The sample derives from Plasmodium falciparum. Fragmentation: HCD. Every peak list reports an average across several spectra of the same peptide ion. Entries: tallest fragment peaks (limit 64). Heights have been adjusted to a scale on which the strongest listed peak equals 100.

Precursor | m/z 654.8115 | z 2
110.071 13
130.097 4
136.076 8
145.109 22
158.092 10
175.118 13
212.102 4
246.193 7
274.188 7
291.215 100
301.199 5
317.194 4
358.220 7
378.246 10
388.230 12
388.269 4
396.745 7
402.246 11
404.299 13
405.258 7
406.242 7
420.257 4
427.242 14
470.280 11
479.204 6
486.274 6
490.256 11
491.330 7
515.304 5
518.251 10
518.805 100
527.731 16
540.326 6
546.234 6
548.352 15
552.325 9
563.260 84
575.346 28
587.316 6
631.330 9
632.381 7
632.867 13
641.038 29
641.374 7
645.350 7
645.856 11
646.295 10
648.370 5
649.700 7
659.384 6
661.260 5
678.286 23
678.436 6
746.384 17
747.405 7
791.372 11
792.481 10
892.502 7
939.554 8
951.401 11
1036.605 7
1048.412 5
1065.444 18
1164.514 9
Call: [iTRAQ4plex]-VNC[Carbamidomethyl]IDC[Carbamidomethyl]LDR (prob. 99%)
Mods: an iTRAQ 4-plex tag on the N-terminus, carbamidomethylation on C3 and carbamidomethylation on C6 | Intensity explained: 29% | Cleavages seen: 6 of 8
Peak annotations:
175.118: y1
563.260: y4
678.286: y5
791.372: y6
951.401: y7
1065.444: y8
358.220: b2
518.251: b3
631.330: b4
158.092: y1-NH3
546.234: y4-NH3
661.260: y5-NH3
1048.412: y8-NH3
490.256: a3
646.295: p-NH3++
145.109: cleaved tag